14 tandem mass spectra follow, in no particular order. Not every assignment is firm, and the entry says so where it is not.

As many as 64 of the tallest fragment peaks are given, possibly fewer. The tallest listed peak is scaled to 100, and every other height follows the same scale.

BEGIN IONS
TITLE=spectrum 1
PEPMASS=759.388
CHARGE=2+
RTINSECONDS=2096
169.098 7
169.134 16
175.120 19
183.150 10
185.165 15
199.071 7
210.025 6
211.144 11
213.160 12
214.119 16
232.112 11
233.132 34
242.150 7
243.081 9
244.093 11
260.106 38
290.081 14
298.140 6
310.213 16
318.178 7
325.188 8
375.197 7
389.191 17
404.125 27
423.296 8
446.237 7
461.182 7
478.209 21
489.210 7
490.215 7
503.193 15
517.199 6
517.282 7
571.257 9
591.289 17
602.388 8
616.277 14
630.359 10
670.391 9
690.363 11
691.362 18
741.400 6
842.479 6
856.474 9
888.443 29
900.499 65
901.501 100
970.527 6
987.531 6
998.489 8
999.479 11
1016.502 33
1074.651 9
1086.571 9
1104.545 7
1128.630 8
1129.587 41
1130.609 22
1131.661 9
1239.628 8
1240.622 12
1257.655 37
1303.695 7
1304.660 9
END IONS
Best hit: M(ox)IQLQEELAAAER (99%)
Neutral mass: 1516.761 Da
Assigned peaks: 175.120: y1; 214.119: internal AAA; 233.132: a2; 325.188: b3-CH4SO; 375.197: y3; 389.191: b3; 446.237: y4; 517.282: y5; 630.359: y6; 741.400: y7-H2O; 888.443: y8; 998.489: y9-H2O; 999.479: y9-NH3; 1016.502: y9; 1129.587: y10; 1239.628: y11-H2O; 1240.622: y11-NH3; 1257.655: y11

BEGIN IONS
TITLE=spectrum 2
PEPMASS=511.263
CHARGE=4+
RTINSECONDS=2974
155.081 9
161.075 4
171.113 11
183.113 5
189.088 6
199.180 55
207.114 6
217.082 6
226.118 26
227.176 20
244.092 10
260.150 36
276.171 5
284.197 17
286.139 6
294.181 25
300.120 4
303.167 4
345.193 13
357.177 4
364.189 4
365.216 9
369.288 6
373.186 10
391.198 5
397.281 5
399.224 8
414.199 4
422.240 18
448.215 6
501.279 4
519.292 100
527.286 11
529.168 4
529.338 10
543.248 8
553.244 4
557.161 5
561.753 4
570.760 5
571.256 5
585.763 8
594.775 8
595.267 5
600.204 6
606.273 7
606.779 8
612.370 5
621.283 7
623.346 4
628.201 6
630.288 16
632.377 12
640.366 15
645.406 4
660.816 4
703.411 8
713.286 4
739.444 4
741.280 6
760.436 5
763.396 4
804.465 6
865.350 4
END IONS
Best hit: IIGLDQVAGMSETALPGAFK with an aluminium ion in place of three protons (+23.958 Da) (unlocalised) (90%)
Neutral mass: 2041.023 Da
Assigned peaks: 155.081: internal PG; 171.113: internal IG; 183.113: y3^2; 189.088: internal SE-CO; 199.180: a2; 217.082: internal SE; 226.118: internal PGA; 227.176: b2; 260.150: y5^2; 276.171: y2-H2O; 284.197: b3; 294.181: y2; 365.216: y3; 369.288: a4; 373.186: internal PGAF; 397.281: b4; 422.240: y4; 519.292: y5; 632.377: y6; 703.411: y7; 763.396: b7; 804.465: y8

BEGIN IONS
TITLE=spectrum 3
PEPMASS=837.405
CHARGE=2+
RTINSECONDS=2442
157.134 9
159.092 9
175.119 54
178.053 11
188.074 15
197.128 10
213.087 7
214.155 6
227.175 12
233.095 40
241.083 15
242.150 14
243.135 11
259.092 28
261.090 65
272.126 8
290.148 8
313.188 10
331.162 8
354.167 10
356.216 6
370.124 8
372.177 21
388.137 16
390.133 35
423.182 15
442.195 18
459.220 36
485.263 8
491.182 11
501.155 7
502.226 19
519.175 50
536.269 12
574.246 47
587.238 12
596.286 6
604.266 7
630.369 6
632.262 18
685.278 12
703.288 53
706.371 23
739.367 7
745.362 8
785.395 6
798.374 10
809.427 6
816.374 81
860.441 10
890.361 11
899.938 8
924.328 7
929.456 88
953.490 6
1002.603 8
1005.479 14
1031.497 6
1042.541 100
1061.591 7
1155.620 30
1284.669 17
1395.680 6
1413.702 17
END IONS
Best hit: MEEEILLLEDQN(-nh3)SK (65%); MEEEILLLEDQ(-nh3)NSK (5%); something else (30%)
Neutral mass: 1672.795 Da
Assigned peaks (top candidate): 227.175: internal IL; 233.095: a2; 241.083: internal EE-H2O; 243.135: internal EI; 259.092: internal EE; 261.090: b2; 331.162: y3; 354.167: internal EEI-H2O; 356.216: internal EIL; 370.124: internal EEE-H2O; 372.177: internal EEI; 388.137: internal EEE; 390.133: b3; 442.195: y4-NH3; 459.220: y4; 485.263: internal EEIL; 491.182: a4; 519.175: b4; 574.246: y5; 604.266: a5; 632.262: b5; 685.278: y6-H2O; 703.288: y6; 816.374: y7; 929.456: y8; 1042.541: y9; 1155.620: y10; 1284.669: y11; 1413.702: y12

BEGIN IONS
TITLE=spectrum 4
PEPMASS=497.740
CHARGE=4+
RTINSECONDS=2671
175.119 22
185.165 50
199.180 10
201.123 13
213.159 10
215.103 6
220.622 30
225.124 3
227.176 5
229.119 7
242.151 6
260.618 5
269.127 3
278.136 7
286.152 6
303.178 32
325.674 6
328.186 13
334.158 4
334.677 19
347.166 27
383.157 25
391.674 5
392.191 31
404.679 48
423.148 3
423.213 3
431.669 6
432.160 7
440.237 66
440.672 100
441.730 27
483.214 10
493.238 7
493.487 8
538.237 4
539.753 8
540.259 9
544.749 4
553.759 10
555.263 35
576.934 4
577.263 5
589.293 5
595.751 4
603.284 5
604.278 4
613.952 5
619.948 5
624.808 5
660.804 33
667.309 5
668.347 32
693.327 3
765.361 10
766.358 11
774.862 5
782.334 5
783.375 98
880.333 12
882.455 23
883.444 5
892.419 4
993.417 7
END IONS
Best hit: LQQELDDLLVDLDHQR with a calcium ion in place of two protons (+37.947 Da) (unlocalised) (90%)
Neutral mass: 1986.931 Da
Assigned peaks: 175.119: y1; 185.165: internal LV-CO; 199.180: internal LL-CO; 201.123: internal LD-CO; 213.159: internal LV; 215.103: internal VD; 220.622: y3^2; 225.124: b2-NH3; 227.176: internal LL; 229.119: internal LD; 242.151: b2; 269.127: y4-H2O^2; 278.136: y4^2; 286.152: y2-NH3; 303.178: y2; 325.674: y5-H2O^2; 328.186: internal LVD; 334.677: y5^2; 392.191: y6^2; 423.213: y3-NH3; 440.237: y3; 441.730: y7^2; 493.238: p-H2O^4; 493.487: p-NH3^4; 538.237: y4-NH3; 555.263: y4; 668.347: y5; 765.361: y6-H2O; 783.375: y6; 880.333: b7; 993.417: b8

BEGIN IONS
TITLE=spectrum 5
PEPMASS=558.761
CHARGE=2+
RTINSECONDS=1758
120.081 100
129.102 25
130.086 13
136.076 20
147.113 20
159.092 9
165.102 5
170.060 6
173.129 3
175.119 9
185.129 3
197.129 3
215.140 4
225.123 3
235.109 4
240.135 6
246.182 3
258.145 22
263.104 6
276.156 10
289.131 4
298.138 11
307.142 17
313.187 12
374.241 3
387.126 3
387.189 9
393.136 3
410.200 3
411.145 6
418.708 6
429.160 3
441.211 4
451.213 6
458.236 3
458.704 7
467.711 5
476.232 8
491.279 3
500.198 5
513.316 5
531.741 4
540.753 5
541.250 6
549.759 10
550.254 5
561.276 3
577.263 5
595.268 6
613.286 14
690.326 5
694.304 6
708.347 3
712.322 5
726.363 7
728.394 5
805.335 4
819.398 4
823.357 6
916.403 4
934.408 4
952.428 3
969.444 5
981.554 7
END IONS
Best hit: unidentified
Neutral mass: 1115.507 Da

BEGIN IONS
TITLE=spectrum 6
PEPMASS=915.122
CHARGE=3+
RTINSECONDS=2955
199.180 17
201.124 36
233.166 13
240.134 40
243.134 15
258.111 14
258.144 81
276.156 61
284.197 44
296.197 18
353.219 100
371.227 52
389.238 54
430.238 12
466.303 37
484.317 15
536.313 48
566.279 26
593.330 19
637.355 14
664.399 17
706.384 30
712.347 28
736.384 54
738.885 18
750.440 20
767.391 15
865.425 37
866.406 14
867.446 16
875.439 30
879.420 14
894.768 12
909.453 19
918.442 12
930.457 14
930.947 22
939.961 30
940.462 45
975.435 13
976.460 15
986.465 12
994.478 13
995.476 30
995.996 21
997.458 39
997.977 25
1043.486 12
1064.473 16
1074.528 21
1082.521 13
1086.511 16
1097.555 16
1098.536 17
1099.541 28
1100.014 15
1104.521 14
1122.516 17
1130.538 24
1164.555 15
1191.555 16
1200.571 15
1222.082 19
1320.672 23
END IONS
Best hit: GIISILDEEC(cam)LRPGEATDLTFLEK and an aluminium ion in place of three protons (+23.958 Da), position not fixed by the fragments (90%)
Neutral mass: 2742.344 Da
Assigned peaks: 201.124: internal IS; 243.134: internal LE; 258.111: internal GEA; 258.144: y2-H2O; 276.156: y2; 284.197: b3; 353.219: b4-H2O; 371.227: b4; 389.238: y3; 466.303: b5-H2O; 484.317: b5; 536.313: y4; 637.355: y5; 712.347: b12^2; 736.384: b7; 738.885: y13^2; 750.440: y6; 865.425: b8; 875.439: y15^2; 909.453: p-NH3^3; 930.947: b17-H2O^2; 939.961: b17^2; 940.462: b17^2+i; 976.460: b9-H2O; 994.478: b9; 995.476: y17-H2O^2; 997.458: b18^2; 1104.521: b20^2; 1130.538: y19^2; 1222.082: y21-NH3^2; 1320.672: y12

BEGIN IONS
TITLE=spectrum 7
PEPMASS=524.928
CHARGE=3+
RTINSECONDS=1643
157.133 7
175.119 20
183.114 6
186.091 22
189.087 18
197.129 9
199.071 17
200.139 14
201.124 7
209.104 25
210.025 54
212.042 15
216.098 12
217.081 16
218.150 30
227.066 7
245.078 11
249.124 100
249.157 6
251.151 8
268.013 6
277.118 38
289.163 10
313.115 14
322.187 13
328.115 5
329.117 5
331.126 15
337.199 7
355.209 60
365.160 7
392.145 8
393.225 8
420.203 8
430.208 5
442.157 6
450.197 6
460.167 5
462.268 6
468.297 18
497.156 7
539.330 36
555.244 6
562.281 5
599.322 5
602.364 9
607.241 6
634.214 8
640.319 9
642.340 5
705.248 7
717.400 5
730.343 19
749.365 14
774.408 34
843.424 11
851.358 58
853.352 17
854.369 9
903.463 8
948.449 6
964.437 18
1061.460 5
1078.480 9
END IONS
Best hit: none found
Neutral mass: 1571.762 Da

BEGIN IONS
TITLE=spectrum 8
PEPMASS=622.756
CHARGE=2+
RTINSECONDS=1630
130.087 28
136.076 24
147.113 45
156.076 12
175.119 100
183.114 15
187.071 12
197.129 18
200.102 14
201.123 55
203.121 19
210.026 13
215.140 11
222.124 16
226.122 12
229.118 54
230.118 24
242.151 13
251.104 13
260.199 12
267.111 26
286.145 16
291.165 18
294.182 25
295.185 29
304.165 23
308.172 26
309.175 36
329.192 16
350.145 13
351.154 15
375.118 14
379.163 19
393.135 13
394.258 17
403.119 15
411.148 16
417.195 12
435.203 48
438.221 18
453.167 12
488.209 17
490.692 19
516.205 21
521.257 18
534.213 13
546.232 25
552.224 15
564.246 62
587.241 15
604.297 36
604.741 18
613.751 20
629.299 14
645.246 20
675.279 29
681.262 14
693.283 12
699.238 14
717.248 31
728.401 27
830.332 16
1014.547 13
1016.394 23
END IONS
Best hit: VEGELEEMER with an aluminium ion in place of three protons (+23.958 Da) (unlocalised) (90%)
Neutral mass: 1243.497 Da
Assigned peaks: 175.119: y1; 201.123: a2; 229.118: b2; 286.145: b3; 304.165: y2; 417.195: y3-H2O; 435.203: y3; 546.232: y4-H2O; 564.246: y4; 613.751: p-H2O^2; 681.262: b6; 699.238: y5-H2O; 717.248: y5; 830.332: y6; 1016.394: y8

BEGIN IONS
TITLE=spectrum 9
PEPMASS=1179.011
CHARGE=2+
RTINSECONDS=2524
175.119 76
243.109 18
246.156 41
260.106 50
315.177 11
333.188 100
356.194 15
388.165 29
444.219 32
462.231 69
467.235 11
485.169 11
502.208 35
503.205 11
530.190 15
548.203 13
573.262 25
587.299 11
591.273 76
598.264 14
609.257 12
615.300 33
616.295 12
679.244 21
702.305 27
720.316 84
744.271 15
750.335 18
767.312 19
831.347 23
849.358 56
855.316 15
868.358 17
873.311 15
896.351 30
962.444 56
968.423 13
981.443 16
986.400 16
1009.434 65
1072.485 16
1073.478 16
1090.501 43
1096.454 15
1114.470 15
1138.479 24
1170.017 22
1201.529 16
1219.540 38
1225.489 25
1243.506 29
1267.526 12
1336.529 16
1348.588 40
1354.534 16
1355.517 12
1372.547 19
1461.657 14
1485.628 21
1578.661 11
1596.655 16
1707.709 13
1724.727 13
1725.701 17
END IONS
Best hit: MQQNIQELEEQLEEEESAR with an aluminium ion in place of three protons (+23.958 Da); the site is not settled (90%)
Neutral mass: 2356.007 Da
Assigned peaks: 175.119: y1; 243.109: internal QN; 246.156: y2; 260.106: b2; 315.177: y3-H2O; 333.188: y3; 356.194: internal QNI; 388.165: b3; 444.219: y4-H2O; 462.231: y4; 502.208: b4; 573.262: y5-H2O; 591.273: y5; 598.264: b5-NH3; 702.305: y6-H2O; 720.316: y6; 831.347: y7-H2O; 849.358: y7; 868.358: a7; 896.351: b7; 962.444: y8; 981.443: a8; 1009.434: b8; 1072.485: y9-H2O; 1073.478: y9-NH3; 1090.501: y9; 1138.479: b9; 1201.529: y10-H2O; 1219.540: y10; 1267.526: b10; 1348.588: y11; 1461.657: y12; 1596.655: y13-H2O; 1724.727: y14-H2O; 1725.701: y14-NH3

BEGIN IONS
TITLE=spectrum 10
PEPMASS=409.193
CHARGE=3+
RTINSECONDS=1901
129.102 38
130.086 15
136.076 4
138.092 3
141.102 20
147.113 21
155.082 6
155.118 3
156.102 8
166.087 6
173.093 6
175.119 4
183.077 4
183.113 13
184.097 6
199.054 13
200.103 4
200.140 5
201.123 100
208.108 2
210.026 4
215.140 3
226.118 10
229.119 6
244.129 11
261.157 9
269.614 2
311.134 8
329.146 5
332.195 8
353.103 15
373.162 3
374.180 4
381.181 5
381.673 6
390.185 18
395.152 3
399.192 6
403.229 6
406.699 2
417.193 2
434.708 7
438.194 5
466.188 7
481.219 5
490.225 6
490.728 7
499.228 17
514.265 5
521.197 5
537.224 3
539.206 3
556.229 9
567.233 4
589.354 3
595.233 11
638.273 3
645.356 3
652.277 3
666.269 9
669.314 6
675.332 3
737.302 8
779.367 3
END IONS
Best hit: DLEAQIEAANK with an aluminium ion in place of three protons (+23.958 Da); the site is not settled (90%)
Neutral mass: 1224.557 Da
Assigned peaks: 129.102: y1-H2O; 130.086: y1-NH3; 147.113: y1; 200.103: internal AQ; 201.123: a2; 229.119: b2; 244.129: y2-NH3; 261.157: y2; 269.614: y5-H2O^2; 311.134: internal EAQ-H2O; 329.146: internal EAQ; 332.195: y3; 390.185: y7-H2O^2; 395.152: internal QIE(al); 399.192: y7^2; 403.229: y4; 434.708: y8^2; 466.188: internal AQIE(al); 490.225: y9-H2O^2; 490.728: y9-H2O^2+i; 499.228: y9^2; 539.206: y5-NH3; 556.229: y5; 669.314: y6; 779.367: y7-H2O

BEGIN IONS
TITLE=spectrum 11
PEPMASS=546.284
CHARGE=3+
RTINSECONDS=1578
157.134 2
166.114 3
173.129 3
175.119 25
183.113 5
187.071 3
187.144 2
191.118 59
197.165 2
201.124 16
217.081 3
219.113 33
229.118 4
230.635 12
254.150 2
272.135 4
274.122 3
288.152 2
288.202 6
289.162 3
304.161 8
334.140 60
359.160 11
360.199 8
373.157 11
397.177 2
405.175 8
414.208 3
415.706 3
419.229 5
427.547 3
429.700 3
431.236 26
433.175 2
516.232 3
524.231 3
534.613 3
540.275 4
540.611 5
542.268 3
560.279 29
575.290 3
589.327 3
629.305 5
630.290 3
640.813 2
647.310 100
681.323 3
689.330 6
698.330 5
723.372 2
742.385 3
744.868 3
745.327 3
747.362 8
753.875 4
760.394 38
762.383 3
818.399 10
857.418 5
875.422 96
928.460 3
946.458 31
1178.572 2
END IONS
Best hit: LKDVLLQVDDERR with a calcium ion in place of two protons (+37.947 Da) (unlocalised) (40%); something else (60%)
Neutral mass: 1635.830 Da
Assigned peaks: 166.114: y2^2; 175.119: y1; 230.635: y3^2; 288.152: y4^2; 427.547: y10^3; 540.275: p-H2O^3; 540.611: p-NH3^3; 575.290: y4; 640.813: y10^2; 689.330: y11-H2O^2; 698.330: y11^2; 753.875: y12-NH3^2; 762.383: y12^2

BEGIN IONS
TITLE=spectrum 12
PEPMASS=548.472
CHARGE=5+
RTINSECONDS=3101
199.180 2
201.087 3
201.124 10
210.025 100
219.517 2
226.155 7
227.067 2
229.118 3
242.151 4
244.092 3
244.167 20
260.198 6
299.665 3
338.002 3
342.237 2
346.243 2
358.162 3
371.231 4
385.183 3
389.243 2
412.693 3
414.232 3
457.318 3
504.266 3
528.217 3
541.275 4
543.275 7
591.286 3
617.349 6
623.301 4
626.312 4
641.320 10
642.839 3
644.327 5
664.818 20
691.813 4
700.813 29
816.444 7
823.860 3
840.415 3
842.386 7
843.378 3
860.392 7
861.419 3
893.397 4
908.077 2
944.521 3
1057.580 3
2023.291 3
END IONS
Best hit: KLDGETTDLQDQIAELQAQIDELK plus an aluminium ion in place of three protons (+23.958 Da), site not determined (40%); something else (60%)
Neutral mass: 2737.324 Da
Assigned peaks: 260.198: y2; 371.231: y3-H2O; 385.183: y6^2; 389.243: y3; 414.232: b4; 528.217: y4; 541.275: y9^2; 543.275: b5; 623.301: y5-H2O; 626.312: b6-H2O; 641.320: y5; 644.327: b6; 840.415: y7; 842.386: b8-H2O; 843.378: b8-NH3; 860.392: b8

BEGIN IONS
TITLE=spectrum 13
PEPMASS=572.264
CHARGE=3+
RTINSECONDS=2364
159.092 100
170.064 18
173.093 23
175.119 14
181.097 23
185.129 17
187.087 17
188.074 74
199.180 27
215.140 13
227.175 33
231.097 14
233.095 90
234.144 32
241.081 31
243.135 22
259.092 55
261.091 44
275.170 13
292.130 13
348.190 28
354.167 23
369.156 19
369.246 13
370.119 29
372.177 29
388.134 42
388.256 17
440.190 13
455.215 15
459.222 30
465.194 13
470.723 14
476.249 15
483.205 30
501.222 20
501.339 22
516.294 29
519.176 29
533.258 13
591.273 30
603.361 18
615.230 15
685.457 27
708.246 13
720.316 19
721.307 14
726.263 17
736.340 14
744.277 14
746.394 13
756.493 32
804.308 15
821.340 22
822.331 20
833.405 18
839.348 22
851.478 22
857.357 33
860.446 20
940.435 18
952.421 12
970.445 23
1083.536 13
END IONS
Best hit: MEEEILLLEDQNSK + an aluminium ion in place of three protons (+23.958 Da) (site open) (90%)
Neutral mass: 1713.770 Da
Assigned peaks: 233.095: a2; 234.144: y2; 261.091: b2; 348.190: y3; 354.167: internal EEI-H2O; 372.177: internal EEI; 388.134: internal EEE; 459.222: y4-NH3; 476.249: y4; 501.222: internal EEEI; 519.176: b4; 533.258: y9-H2O^2; 591.273: y5; 726.263: y6-H2O; 744.277: y6; 839.348: y7-H2O; 857.357: y7; 952.421: y8-H2O; 970.445: y8; 1083.536: y9

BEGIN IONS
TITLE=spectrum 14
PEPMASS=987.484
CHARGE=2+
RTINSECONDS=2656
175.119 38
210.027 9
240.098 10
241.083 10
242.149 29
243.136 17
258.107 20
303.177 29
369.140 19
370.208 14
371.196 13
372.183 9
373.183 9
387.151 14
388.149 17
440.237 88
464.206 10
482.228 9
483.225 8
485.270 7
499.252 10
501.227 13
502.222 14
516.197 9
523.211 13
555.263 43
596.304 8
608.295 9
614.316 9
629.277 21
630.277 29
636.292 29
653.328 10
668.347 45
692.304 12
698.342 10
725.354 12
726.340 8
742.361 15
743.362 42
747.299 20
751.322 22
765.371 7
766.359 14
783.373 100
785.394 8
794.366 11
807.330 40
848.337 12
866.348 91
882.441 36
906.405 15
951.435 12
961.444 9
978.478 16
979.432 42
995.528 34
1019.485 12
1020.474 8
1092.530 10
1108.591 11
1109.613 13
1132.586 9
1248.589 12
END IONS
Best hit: LQQELDDLLVDLDHQR + an aluminium ion in place of three protons (+23.958 Da) (site open) (90%)
Neutral mass: 1972.953 Da
Assigned peaks: 175.119: y1; 242.149: b2; 303.177: y2; 370.208: b3; 440.237: y3; 523.211: b4; 555.263: y4; 608.295: a5; 636.292: b5; 668.347: y5; 751.322: b6; 765.371: y6-H2O; 783.373: y6; 794.366: y13-NH3^2; 848.337: b7-H2O; 866.348: b7; 882.441: y7; 951.435: a8; 978.478: p-H2O^2; 979.432: b8; 995.528: y8

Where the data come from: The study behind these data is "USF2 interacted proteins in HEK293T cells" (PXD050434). Organism of origin: Homo sapiens. GFP-USF2 overexpressed in HEK293T; GFP-Trap magnetic bead pull-down; eluates purified and analysed by LC-MS/MS on an Orbitrap Exploris 240. The sample: strain: HEK293T; material: cells; genotype: overexpression of GFP-USF2; treatment: GFP-Trap pull-down (bait GFP-USF2); extract: GFP-Trap eluate. Digestion protease: trypsin. Instrument: Orbitrap Exploris 240, HCD.